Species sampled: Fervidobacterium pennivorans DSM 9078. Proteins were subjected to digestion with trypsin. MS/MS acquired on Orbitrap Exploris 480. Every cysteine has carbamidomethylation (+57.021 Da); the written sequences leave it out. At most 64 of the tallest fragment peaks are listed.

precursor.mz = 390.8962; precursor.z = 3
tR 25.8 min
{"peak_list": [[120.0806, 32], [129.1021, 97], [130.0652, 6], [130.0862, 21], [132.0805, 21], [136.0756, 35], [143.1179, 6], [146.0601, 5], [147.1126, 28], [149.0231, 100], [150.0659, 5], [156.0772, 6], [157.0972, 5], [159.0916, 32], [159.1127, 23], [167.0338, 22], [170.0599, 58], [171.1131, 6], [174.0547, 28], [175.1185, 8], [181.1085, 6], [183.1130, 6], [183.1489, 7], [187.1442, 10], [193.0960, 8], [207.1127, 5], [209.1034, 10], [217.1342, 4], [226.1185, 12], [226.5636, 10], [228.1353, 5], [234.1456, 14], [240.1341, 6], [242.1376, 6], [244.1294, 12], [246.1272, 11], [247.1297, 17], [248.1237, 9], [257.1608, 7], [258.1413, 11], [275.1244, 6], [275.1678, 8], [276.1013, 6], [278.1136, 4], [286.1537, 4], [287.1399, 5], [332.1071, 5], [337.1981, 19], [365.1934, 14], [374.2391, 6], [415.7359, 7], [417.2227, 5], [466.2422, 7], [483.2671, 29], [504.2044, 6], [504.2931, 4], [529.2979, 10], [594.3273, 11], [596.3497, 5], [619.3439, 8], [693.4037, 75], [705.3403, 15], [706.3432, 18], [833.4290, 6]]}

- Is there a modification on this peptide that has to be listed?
  No modifications to list.

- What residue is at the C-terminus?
  R = arginine.

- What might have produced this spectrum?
  IGVAHPLPPNR - very strong, 99%

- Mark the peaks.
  [(175.12, "y1"), (483.27, "y4"), (242.14, "y4²⁺"), (596.35, "y5"), (693.40, "y6"), (415.74, "y7²⁺"), (529.30, "y10²⁺"), (171.11, "b2"), (466.24, "y4-NH3"), (143.12, "a2")]

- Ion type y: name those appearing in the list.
  y1, y4, y5, y6, y7 and y10.